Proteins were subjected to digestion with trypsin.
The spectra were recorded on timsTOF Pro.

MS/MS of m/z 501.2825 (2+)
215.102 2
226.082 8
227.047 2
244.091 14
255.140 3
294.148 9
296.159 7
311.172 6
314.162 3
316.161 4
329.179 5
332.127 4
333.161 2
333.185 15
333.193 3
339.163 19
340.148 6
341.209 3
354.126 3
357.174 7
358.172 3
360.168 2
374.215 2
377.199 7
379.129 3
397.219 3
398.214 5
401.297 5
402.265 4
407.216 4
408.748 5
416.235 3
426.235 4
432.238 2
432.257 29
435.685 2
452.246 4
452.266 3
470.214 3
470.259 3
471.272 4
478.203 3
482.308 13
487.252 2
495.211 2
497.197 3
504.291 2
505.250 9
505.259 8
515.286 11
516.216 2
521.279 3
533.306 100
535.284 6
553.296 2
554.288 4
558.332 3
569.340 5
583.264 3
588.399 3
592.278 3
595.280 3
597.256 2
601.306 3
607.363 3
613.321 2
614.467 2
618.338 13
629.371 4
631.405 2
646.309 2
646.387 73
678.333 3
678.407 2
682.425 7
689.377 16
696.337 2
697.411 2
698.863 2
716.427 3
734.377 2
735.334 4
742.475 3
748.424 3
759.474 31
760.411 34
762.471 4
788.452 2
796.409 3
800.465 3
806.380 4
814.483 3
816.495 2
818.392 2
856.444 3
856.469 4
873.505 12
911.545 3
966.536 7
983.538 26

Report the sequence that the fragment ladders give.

Precursor at m/z 501.2825 and 2+, hence neutral mass 1000.550 Da.

y series from the C-terminal end, starting value H2O + H+ (19.018):
y 377.199: +358.181 = a gap of unknown composition
y 505.259: +128.060 = Q
y 618.338: +113.079 = L/I
y 689.377: +71.039 = A
y 760.411: +71.034 = A
y 873.505: +113.094 = L/I
What is left from the last y ion to MH+: 128.05 = Q

So far the sequence reads QLAALQ[358.181], with masses in place of the unread parts. L = Leu or Ile.

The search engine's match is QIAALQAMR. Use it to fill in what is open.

358.181: AMR, 358.179 by calculation
Its calculated mass is 1000.549 Da, and the precursor gives 1000.550.

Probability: 0.99
Fragment ions:
| m/z | ion |
|---|---|
| 296.159 | b3-17 |
| 360.168 | y3-17 |
| 377.199 | y3 |
| 505.259 | y4 |
| 601.306 | y5-17 |
| 607.363 | b6-18 |
| 618.338 | y5 |
| 689.377 | y6 |
| 760.411 | y7 |
| 856.469 | y8-17 |
| 873.505 | y8 |
Probably mixed in: ENLLTVTGR/2 at m/z 501.78, with y4 432.257, y5 533.306, y6 646.387, y7 759.474